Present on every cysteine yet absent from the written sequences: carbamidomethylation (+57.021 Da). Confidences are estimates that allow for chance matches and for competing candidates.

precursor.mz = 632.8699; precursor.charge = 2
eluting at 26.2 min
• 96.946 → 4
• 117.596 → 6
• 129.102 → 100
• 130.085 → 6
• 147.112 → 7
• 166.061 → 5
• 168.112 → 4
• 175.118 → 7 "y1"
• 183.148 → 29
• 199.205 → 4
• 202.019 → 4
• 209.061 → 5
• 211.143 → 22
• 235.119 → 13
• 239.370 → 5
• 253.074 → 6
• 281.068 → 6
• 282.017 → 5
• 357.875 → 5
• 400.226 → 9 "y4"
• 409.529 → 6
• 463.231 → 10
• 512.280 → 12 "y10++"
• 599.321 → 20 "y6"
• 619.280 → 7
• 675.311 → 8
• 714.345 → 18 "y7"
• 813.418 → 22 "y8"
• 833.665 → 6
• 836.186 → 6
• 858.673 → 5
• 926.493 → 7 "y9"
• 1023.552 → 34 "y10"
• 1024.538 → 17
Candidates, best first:
  LKPLVDAQPGAR (very high, 99%)
Mods: none | Elemental formula: C56H97N17O16 | Calculated mass: 1263.7299 Da | Precursor mass error: -3.7 ppm | Share of listed intensity explained: 30% | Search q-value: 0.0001 | Protein: Plastocyanin-like domain-containing protein (NITMOv2_4529, A0A0K2GIY6) | Position in protein: 1581-1592 | Organism: Nitrospira moscoviensis | Neutral mass: 1263.725 Da | Order taken from the database: L1-K2, A7-Q8, P9-A11

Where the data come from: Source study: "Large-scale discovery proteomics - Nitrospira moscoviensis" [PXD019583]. Sample source (organism): Nitrospira moscoviensis. Conditions of this sample: run type: fraction series; strain: M-1; genome: NZ_CP011801.1; material: cells; medium: NOB mineral salts medium with nitrite; setting: membrane bioreactor, steady state; extract: soluble protein fraction, high pH reversed-phase fractionated; fraction: high pH fraction 4. enzyme=trypsin. The peptides were measured on Q Exactive.